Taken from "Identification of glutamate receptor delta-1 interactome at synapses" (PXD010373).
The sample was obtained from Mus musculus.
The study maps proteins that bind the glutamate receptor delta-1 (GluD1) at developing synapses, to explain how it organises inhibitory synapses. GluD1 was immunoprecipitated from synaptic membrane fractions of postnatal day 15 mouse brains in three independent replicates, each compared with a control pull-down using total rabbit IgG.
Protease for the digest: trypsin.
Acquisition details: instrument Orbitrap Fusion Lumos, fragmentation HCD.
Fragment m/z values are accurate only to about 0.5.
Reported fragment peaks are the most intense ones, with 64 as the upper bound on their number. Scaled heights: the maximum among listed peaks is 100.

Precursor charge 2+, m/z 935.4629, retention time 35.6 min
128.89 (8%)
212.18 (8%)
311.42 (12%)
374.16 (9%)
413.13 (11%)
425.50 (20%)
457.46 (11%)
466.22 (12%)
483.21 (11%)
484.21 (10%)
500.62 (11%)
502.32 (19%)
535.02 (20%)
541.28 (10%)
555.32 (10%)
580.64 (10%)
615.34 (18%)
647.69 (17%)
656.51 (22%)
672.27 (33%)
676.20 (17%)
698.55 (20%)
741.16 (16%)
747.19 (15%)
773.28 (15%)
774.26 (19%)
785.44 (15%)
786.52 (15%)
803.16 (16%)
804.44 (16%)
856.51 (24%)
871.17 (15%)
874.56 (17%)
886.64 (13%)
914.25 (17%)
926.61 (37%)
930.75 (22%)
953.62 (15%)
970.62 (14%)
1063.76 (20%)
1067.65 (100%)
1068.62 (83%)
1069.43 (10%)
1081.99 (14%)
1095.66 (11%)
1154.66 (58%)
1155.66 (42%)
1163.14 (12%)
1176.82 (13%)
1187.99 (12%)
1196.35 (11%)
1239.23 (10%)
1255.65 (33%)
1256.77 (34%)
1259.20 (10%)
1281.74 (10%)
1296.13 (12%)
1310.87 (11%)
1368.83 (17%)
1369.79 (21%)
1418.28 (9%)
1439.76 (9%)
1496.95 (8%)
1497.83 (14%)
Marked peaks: {"y8": 970.62, "y9 +P": 1067.65, "y10 +S": 1154.66, "y11 +T": 1255.65, "y12 +L": 1368.83, "y13 +A": 1439.76, "y14 +G": 1496.95, "b4": 374.16, "b6 +GA": 502.32, "b7 +L": 615.34, "y8-NH3": 953.62, "b9-H2O": 785.44, "b9-NH3": 786.52, "y7-NH3 or y16²⁺": 856.51, "precursor-H2O²⁺": 926.61, "y9 iso1": 1068.62, "y10 iso1": 1155.66}
Leading candidate: SASQGALTSPPVSFNNHR
Confidence in the match: 99%
Modified residues: none
Elemental formula: C79H124N26O27
Bond coverage: 7 of 17
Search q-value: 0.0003
Protein match: Rho GTPase-activating protein 21 (Arhgap21, Q6DFV3)
Protein positions: 470-487
Observed mass: 1868.911 Da
Order not fixed by the main ion series: S1-Q4, P11-R18